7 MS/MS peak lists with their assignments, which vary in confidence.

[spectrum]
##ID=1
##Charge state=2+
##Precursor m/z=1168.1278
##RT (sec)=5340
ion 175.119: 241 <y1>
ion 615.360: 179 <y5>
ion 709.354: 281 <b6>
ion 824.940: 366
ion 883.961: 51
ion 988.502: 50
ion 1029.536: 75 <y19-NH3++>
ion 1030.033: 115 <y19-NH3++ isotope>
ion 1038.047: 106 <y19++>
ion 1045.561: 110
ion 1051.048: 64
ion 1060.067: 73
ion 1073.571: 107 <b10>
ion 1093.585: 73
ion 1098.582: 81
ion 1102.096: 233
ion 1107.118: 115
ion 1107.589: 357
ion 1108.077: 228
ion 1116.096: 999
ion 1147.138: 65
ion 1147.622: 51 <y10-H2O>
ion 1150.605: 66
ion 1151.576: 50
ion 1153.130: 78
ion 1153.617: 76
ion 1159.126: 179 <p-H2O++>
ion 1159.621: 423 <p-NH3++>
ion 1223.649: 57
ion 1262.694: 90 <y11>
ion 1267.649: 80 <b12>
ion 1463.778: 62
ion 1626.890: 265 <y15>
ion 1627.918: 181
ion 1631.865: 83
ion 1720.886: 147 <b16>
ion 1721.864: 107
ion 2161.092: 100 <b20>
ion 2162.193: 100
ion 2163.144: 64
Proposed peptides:
- FIPLSEPAPVPPIPNEQQLAR with a sodium ion in place of a proton (+21.982 Da) (unlocalised), probability 0.40

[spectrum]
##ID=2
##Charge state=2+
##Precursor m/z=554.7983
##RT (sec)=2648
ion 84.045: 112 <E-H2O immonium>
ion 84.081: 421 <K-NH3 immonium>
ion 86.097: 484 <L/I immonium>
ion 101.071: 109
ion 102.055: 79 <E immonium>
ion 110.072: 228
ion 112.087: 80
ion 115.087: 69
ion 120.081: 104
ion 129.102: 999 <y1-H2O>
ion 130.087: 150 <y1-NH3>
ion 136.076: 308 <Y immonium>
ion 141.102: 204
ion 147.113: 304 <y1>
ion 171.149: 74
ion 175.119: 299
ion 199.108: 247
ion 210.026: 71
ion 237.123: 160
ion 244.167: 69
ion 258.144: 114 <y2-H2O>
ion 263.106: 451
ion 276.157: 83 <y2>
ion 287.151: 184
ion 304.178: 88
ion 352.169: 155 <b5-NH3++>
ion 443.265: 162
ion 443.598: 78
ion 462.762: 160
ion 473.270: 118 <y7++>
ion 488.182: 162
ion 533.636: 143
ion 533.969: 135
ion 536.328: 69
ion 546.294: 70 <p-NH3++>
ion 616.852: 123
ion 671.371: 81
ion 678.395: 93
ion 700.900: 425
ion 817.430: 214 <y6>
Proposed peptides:
- YKE[Carbamidomethyl]ELIEK, probability 0.40
- YKEE[Carbamidomethyl]LIEK, probability 0.30
Localization is not certain.

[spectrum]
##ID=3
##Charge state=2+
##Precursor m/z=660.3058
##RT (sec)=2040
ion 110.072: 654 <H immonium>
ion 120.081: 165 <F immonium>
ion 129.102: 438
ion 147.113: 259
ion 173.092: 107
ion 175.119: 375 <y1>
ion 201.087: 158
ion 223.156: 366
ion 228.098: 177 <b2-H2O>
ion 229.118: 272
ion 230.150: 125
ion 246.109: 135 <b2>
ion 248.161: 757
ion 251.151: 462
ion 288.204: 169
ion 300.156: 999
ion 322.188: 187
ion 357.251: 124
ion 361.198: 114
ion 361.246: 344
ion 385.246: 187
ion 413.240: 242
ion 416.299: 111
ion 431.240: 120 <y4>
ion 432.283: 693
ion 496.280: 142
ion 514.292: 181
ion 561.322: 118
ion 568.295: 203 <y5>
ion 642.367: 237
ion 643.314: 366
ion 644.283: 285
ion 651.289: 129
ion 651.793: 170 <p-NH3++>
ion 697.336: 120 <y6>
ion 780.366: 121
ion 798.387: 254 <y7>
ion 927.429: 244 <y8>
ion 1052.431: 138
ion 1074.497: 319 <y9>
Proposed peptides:
- [Carbamidomethyl]-STFETEHAGQR, probability 0.65

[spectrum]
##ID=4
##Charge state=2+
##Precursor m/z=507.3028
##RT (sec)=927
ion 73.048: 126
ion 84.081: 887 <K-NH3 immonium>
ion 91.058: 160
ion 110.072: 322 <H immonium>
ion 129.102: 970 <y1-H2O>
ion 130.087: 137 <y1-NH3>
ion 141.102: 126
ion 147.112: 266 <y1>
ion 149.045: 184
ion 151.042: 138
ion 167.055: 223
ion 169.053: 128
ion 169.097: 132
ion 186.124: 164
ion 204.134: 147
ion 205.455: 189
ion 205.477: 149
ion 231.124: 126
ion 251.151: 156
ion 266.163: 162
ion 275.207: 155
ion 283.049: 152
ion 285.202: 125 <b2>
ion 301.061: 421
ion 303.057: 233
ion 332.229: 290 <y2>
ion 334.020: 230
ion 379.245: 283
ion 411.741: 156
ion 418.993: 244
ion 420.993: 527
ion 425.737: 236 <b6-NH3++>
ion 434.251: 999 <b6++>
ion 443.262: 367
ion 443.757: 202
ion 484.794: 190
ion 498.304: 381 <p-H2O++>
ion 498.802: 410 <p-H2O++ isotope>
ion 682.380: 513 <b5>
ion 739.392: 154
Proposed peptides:
- RKPYHK[Carbamidomethyl]K, probability 0.20
- RKPYH[Carbamidomethyl]KK, probability 0.05
Localization is not certain.

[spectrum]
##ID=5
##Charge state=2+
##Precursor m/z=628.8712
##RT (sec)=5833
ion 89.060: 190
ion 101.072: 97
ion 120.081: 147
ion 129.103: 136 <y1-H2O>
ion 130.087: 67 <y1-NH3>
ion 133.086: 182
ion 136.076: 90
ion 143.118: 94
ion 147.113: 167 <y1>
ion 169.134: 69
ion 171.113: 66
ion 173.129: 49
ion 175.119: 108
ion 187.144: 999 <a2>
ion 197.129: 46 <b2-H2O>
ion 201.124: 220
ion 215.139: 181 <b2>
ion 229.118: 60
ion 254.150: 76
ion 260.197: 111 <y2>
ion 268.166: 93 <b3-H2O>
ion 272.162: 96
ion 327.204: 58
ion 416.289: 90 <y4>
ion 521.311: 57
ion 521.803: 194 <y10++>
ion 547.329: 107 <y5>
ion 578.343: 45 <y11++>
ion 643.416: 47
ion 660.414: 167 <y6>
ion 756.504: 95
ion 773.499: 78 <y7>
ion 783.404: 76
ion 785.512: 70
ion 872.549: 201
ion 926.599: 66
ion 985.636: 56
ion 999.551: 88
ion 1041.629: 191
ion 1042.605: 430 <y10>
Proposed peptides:
- TLATD[Dehydrated]ILMGVLK, probability 0.50
- TLAT[Dehydrated]DILMGVLK, probability 0.35
Localization is not certain.

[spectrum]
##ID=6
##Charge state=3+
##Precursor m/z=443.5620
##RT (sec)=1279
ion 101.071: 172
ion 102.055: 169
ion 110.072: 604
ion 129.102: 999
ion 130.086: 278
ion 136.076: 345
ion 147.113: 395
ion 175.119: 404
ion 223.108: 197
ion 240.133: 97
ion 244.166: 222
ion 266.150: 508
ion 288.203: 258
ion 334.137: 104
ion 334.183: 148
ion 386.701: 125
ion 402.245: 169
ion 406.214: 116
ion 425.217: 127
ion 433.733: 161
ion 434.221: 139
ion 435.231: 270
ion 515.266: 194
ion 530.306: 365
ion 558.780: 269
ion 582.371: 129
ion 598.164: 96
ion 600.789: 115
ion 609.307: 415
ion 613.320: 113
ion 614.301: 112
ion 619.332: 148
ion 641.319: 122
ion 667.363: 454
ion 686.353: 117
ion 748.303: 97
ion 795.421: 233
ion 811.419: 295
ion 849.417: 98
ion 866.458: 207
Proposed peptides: unidentified

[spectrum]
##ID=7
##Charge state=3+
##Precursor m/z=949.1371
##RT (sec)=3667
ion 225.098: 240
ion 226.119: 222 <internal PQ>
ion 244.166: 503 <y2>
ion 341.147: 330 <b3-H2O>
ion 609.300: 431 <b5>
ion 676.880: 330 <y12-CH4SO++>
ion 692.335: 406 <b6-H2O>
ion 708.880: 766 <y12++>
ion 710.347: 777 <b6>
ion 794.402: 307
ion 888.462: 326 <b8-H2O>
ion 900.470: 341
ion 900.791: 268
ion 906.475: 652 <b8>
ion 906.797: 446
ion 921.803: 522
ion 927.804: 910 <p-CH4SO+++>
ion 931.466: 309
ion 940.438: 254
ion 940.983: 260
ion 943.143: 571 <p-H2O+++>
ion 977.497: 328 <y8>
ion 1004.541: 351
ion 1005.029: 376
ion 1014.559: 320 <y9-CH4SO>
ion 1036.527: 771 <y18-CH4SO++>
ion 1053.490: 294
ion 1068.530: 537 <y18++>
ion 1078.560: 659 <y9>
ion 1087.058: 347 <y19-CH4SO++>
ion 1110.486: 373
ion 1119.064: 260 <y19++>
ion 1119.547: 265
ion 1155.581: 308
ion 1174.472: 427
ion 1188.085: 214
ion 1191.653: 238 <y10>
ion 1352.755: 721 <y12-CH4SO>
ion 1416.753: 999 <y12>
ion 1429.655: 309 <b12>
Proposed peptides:
- EQTLHTPVMM[Dioxidation]QTPQLTSTIM[Oxidation]REPK, probability 0.25
- EQTLHTPVM[Dioxidation]MQTPQLTSTIM[Oxidation]REPK, probability 0.15
Localization is not certain.

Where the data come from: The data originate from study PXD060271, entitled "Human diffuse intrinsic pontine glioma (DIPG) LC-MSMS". The biological material was derived from Homo sapiens. Peptides were generated by digestion with trypsin. Acquired on Q Exactive HF with HCD.